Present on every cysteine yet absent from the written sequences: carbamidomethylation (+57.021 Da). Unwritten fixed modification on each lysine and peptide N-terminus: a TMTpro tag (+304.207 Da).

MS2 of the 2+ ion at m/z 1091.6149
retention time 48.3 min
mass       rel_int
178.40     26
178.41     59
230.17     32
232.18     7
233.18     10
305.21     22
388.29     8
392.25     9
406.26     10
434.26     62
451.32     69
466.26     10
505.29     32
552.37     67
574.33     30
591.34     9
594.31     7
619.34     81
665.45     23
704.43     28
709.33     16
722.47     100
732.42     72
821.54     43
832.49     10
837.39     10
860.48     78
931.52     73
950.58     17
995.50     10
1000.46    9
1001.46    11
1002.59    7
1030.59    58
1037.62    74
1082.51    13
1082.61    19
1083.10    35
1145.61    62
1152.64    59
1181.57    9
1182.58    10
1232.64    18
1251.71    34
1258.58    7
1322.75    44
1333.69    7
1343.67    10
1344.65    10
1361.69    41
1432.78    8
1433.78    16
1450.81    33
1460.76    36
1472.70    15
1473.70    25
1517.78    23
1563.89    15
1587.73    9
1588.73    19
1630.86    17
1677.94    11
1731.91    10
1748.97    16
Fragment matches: 305.21: cleaved tag | 406.26: a1 | 434.26: b1 | 451.32: y1 | 505.29: b2 | 552.37: y2 | 591.34: a3 | 619.34: b3 | 665.45: y3 | 704.43: a4 | 722.47: y4 | 732.42: b4 | 821.54: y5 | 832.49: a5 | 860.48: b5 | 931.52: b6 | 950.58: y6 | 1002.59: a7 | 1030.59: b7 | 1037.62: y7 | 1082.61: prec-18^2 | 1083.10: prec-17^2 | 1145.61: b8 | 1152.64: y8 | 1232.64: b9 | 1251.71: y9 | 1322.75: y10 | 1333.69: a10 | 1343.67: b10-18 | 1344.65: b10-17 | 1361.69: b10 | 1433.78: y11-17 | 1450.81: y11 | 1460.76: b11 | 1517.78: b12 | 1563.89: y12 | 1630.86: b13 | 1677.94: y13 | 1731.91: b14 | 1748.97: y14
Peptide candidates:
1) EANIQAVDSEVGLTK, 99%
PTMs: only the fixed ones; Calculated mass: 2181.2138 Da; Bond coverage: 14 of 14; Source protein: STE20-like serine/threonine-protein kinase (SLK, Q9H2G2); Protein's organism: Homo sapiens; Observed mass: 2181.215 Da; Stretches of unproven order: none

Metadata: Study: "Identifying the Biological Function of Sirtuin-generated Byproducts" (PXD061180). The biological material was derived from Homo sapiens. Digestion enzyme: trypsin. The peptide ions were fragmented by HCD; the mass spectrometer was Orbitrap Fusion Lumos.